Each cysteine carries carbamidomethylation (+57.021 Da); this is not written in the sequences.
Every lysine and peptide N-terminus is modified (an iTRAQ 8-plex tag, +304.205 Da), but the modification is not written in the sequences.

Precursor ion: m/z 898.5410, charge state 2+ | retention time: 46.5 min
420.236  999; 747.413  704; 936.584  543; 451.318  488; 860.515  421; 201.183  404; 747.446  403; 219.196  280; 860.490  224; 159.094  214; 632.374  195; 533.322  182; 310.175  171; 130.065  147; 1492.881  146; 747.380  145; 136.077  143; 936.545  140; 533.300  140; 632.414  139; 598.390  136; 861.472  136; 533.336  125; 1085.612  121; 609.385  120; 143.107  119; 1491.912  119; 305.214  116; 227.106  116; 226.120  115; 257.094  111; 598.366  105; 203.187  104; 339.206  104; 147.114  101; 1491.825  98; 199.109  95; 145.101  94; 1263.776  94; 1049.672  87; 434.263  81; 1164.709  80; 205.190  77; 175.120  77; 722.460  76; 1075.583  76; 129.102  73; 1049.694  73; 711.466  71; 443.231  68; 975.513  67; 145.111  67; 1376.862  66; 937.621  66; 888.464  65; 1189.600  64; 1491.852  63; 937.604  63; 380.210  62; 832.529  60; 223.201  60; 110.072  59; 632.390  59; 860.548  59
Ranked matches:
  DIVDIPQLFK (confidence 99%)
Mods: only the fixed ones
Molecular formula: C70[13C]14H138N18[15N]2O22
Error: -1.7 ppm
Matched intensity: 44%
Bonds covered: 8 of 9
Source protein: Protein-arginine deiminase (PADI4, A0ABI8AEN8)
Stretches of unproven order: P6-Q7
Marked peaks:
ion	m/z
b1+	420.236
b4+	747.413
y5+	936.584
y1+	451.318
b5+	860.515
b2+	533.322
y2+	598.390
b7+	1085.612
intact tag	305.214
int. PQ	226.120
int. IPQ	339.206
y8+	1263.776
y6+	1049.672
y7+	1164.709
y3+	711.466
y9+	1376.862
b3+	632.390

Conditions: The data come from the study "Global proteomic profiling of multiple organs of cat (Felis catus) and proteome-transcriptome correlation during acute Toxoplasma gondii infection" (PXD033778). Organism: Felis catus. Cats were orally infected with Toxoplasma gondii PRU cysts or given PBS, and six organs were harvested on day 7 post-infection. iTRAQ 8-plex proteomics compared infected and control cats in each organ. The sample: time: 7 days post-infection. Digestion protease: trypsin. MS instrument: TripleTOF 5600.